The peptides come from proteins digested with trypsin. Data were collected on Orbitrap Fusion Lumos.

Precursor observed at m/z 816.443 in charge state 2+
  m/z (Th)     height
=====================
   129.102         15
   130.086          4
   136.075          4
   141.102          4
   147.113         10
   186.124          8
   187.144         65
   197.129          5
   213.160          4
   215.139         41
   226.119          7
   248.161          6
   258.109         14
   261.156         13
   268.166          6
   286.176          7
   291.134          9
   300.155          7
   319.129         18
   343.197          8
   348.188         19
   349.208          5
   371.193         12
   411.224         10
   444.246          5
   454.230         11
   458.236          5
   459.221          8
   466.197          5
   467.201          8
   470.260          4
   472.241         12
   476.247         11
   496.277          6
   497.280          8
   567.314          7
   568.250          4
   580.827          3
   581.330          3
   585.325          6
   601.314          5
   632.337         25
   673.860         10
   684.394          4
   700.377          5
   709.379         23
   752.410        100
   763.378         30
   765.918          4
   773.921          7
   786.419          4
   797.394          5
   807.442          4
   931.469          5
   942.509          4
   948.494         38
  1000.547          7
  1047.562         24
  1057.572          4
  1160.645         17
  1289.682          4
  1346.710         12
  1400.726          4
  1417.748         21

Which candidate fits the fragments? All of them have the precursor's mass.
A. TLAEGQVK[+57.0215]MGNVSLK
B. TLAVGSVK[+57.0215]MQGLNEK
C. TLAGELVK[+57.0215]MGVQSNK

Option C, TLAGELVK[+57.0215]MGVQSNK.

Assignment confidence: 90%
Ions assigned: 147.113 (y1 +K); 261.156 (y2 +N); 348.188 (y3 +S); 476.247 (y4 +Q); 632.337 (y6 +GV); 763.378 (y7 +M); 948.494 (y8 +K[+57.0215]); 1047.562 (y9 +V); 1160.645 (y10 +L); 580.827 (y10++); 1289.682 (y11 +E); 1346.710 (y12 +G); 673.860 (y12++); 1417.748 (y13 +A); 709.379 (y13++); 765.918 (y14++ +L); 215.139 (b2 +TL); 286.176 (b3 +A); 343.197 (b4 +G); 472.241 (b5 +E); 585.325 (b6 +L); 684.394 (b7 +V); 1000.547 (b9 +K[+57.0215]M); 1057.572 (b10 +G); 129.102 (y1-H2O); 130.086 (y1-NH3); 458.236 (y4-H2O); 459.221 (y4-NH3); 931.469 (y8-NH3); 1400.726 (y13-NH3); 700.377 (y13-H2O++); 197.129 (b2-H2O); 268.166 (b3-H2O); 454.230 (b5-H2O); 567.314 (b6-H2O); 187.144 (a2); 444.246 (a5); 807.442 (p-H2O++); 213.160 (int. LV); 258.109 (int. AGE); 300.155 (int. GEL); 371.193 (int. LAGE); 581.330 (y10++ iso1)